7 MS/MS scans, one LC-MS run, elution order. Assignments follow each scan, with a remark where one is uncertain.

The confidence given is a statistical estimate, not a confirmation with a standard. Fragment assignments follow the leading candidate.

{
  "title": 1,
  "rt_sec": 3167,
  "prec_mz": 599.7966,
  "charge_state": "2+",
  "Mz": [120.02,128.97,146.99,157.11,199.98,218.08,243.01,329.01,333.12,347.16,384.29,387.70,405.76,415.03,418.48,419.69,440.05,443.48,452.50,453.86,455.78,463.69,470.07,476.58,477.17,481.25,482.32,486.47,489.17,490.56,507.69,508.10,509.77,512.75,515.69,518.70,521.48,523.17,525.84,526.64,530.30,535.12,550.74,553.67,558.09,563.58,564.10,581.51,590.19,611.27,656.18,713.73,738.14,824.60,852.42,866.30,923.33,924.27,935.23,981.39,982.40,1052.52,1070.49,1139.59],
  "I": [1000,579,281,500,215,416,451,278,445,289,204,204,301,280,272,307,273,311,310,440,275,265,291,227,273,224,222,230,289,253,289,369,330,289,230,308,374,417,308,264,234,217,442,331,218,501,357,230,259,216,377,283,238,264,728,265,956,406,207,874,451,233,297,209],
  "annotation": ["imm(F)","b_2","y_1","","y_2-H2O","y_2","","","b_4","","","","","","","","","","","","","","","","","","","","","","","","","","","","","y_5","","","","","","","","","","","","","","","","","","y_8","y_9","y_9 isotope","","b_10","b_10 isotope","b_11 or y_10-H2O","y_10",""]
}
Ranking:
#1 GAFGQTNYAAAK 0.99
Mods: none; Theoretical neutral mass: 1197.5778 Da; Observed mass: 1197.579 Da

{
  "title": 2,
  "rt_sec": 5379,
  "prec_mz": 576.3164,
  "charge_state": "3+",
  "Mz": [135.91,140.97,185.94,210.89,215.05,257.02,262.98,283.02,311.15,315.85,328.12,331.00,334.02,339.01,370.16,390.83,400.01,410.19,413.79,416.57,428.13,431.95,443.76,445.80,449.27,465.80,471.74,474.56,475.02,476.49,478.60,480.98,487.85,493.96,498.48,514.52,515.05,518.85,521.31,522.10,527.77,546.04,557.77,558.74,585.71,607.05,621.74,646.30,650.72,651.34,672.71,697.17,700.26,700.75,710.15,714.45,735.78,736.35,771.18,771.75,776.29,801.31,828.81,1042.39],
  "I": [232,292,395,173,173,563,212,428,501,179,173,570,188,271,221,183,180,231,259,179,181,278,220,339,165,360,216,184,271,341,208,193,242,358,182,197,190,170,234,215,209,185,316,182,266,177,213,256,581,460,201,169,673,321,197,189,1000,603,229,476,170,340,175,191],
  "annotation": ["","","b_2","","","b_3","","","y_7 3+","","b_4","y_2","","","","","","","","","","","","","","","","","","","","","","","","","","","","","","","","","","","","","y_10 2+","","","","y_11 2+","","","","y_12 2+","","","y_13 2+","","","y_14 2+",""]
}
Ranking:
#1 ANAAVLQQLPFQDRR 0.99
Mods: none; Theoretical neutral mass: 1725.9275 Da; Source protein: Linear primary-alkylsulfatase (H16_A3671, Q0K5J3); Species: Cupriavidus necator; Observed mass: 1725.927 Da

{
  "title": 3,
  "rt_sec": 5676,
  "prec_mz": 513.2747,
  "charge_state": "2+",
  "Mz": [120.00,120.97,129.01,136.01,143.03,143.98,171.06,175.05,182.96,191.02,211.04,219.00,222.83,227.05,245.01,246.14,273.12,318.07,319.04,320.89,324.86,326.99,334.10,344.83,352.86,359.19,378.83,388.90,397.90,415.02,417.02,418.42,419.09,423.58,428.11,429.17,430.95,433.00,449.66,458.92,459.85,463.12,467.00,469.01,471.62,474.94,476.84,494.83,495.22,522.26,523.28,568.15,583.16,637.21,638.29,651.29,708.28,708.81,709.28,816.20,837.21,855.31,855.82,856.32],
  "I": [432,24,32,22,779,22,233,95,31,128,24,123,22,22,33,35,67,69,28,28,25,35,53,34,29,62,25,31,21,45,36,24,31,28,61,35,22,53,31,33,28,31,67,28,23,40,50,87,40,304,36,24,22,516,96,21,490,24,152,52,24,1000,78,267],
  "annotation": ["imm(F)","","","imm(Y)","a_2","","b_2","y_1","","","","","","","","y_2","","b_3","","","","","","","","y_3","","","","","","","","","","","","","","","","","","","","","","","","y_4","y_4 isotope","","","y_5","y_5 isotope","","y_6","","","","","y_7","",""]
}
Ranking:
#1 AVFADYLAR 0.99
Mods: none; Theoretical neutral mass: 1024.5342 Da; Observed mass: 1024.535 Da

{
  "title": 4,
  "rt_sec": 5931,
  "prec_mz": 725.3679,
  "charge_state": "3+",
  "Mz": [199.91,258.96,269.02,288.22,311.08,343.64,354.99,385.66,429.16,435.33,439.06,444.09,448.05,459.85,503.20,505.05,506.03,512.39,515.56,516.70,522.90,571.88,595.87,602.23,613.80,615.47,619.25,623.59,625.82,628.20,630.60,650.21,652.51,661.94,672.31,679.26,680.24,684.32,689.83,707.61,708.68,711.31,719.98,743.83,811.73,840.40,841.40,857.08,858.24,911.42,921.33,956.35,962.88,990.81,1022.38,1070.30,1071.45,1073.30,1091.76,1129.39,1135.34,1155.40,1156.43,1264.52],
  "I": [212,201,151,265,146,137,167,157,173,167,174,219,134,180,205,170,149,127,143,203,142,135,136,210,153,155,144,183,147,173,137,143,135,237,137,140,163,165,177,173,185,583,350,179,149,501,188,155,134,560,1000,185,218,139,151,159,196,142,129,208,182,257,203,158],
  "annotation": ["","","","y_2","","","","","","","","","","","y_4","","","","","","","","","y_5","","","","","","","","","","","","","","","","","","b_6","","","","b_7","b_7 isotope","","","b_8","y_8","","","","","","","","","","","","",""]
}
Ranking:
#1 LRNDVLEAQDVGDM[Oxidation]VTNLR 0.90
Mods: oxidation on M14; Theoretical neutral mass: 2173.0797 Da; Source protein: Protein translocase subunit SecA (secA, Q0K6N3); Species: Cupriavidus necator; Observed mass: 2173.082 Da

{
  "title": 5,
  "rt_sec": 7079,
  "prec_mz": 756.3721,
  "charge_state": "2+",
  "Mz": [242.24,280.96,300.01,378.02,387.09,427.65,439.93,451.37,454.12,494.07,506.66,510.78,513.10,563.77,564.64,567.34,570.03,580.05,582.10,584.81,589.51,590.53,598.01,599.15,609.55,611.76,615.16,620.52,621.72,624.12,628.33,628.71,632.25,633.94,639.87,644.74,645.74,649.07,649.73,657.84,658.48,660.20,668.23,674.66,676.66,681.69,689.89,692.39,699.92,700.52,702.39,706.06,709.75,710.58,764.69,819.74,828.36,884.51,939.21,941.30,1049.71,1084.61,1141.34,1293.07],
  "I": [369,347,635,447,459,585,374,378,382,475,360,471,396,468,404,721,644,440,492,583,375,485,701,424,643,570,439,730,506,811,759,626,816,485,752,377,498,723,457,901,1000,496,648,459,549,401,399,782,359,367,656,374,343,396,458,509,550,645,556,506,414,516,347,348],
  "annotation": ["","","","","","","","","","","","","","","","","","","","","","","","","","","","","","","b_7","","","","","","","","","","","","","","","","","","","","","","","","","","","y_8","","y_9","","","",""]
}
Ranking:
#1 SADPSLGAFFAAETK 0.60
Observed mass: 1510.730 Da

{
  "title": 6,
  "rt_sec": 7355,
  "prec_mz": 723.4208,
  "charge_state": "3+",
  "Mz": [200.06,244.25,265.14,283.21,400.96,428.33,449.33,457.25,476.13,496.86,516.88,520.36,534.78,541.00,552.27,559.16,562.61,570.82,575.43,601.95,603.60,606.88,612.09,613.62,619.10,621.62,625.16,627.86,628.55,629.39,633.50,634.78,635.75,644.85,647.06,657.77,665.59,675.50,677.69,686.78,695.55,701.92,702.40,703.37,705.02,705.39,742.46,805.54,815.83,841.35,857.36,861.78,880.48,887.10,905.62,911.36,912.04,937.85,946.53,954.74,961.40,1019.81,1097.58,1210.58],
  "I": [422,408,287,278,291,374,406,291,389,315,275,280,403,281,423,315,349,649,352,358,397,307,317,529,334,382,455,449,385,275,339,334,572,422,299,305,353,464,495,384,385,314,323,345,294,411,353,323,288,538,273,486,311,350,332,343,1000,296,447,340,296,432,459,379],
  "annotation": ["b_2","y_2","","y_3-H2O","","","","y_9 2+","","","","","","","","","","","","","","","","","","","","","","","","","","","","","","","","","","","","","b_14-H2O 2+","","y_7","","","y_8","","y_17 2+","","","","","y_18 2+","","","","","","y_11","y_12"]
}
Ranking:
#1 AKM[Oxidation]VEGVNILANAVKVTLGPK 0.99
Mods: oxidation on M3; Theoretical neutral mass: 2167.2399 Da; Source protein: Chaperonin GroEL (groEL, Q0KDR7); Species: Cupriavidus necator; Observed mass: 2167.241 Da

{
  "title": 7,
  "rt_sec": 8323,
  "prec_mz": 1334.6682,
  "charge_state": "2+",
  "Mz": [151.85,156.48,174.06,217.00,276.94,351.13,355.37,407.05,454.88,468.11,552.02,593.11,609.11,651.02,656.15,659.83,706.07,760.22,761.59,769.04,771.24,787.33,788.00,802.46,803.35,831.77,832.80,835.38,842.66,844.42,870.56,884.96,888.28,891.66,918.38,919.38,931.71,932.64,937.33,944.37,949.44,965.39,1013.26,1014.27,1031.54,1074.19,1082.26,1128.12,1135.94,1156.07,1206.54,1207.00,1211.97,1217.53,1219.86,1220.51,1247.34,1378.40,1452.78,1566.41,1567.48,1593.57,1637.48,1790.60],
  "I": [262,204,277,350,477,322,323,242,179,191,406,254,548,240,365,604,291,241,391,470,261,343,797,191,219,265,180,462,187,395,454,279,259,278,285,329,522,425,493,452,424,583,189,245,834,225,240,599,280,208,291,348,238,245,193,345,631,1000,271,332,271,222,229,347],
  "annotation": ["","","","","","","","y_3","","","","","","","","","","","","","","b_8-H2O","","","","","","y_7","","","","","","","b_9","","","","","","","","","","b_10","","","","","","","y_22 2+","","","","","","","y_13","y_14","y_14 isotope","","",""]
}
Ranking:
#1 SAPDGYTLLLANTGQM[Oxidation]AINNSLYPK 0.90
Mods: oxidation on M16; Theoretical neutral mass: 2667.3214 Da; Source protein: Probable extra-cytoplasmic solute receptor (H16_B0766, Q0K361); Species: Cupriavidus necator; Observed mass: 2667.322 Da

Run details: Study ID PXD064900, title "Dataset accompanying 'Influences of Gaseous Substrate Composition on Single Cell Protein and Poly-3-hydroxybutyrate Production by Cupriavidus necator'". The sample was prepared from Cupriavidus necator H16. Cupriavidus necator was grown in bioreactors on different H2:CO2 gas ratios (1:1, 3:1, 8:1) to study single cell protein and PHB production. Cell pellets were sampled on days 0, 1 and 7 for label-free proteomics to compare protein expression across gas ratios and time. Experimental condition: strain: H16 (ATCC 17699); material: cell pellet; medium: defined minimal medium DSM 55 modified. The digesting enzyme was trypsin. Data were collected on Orbitrap Fusion Lumos. Low-resolution MS/MS; allow 0.5 m/z on fragment masses.